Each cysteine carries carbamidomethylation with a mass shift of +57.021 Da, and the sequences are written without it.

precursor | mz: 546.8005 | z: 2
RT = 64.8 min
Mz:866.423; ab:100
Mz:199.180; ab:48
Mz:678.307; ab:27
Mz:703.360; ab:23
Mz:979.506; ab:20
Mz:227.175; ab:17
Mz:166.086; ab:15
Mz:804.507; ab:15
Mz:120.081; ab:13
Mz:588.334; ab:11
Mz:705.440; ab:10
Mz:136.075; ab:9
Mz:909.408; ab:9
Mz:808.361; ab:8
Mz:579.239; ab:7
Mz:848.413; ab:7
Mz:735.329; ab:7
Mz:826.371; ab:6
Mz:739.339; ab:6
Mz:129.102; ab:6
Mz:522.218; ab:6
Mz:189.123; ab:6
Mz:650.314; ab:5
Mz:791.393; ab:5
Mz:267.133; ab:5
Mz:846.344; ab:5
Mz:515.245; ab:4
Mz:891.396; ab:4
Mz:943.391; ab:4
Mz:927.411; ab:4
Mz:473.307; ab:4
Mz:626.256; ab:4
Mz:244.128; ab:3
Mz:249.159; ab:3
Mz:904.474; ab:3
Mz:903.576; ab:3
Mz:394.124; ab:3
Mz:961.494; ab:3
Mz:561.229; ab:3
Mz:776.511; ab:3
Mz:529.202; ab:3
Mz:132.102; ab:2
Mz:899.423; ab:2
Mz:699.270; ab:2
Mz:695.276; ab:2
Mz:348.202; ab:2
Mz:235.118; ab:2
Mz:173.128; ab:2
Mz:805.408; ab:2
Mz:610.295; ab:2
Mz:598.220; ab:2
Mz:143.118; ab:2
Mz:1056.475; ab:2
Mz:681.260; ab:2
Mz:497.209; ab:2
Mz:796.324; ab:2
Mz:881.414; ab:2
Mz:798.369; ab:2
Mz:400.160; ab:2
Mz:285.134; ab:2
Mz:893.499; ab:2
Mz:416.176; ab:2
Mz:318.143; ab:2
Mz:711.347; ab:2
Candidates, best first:
* LLYDDKGVGL [99%]
Mods: none
Chemical formula: C50H81N11O16
Monoisotopic mass: 1091.5863 Da
Precursor error: +0.2 ppm
Intensity explained: 55%
Cleavages seen: 8 of 9
Source protein: RNA-binding protein 12B (RBM12B, Q8IXT5)
Neutral mass: 1091.586 Da
Order not fixed by the main ion series: K6-G7
Peak annotations: y8+ = 866.423, a2+ = 199.180, y7+ = 703.360, y9+ = 979.506, b2+ = 227.175, y6+ = 588.334, Y immonium = 136.075, y8-H2O+ = 848.413, internal YDDK = 522.218, y2+ = 189.123, y5+ = 473.307, internal DK = 244.128, b8+ = 904.474, internal YDD = 394.124, b9+ = 961.494, y1+ = 132.102, b7+ = 805.408, internal DDKG = 416.176
Likely interfering peptide: LPHFDESTF (2+), giving y1+ = 166.086, y2+ = 267.133, b3+ = 348.202, b5+ = 610.295, b6+ = 739.339, b7+ = 826.371

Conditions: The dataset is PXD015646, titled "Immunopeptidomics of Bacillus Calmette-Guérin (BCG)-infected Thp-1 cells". Recorded for this sample: organism: Homo sapiens infected with Mycobacterium bovis BCG; strain: THP-1; material: macrophage-like cells (PMA-differentiated); treatment: infection with BCG-GFP; extract: HLA class I-bound peptides (W6/32 immunoprecipitation); fraction: pooled even HPLC fractions. Data were acquired on peptides that had not been treated with a protease. The instrument was Orbitrap Fusion Lumos.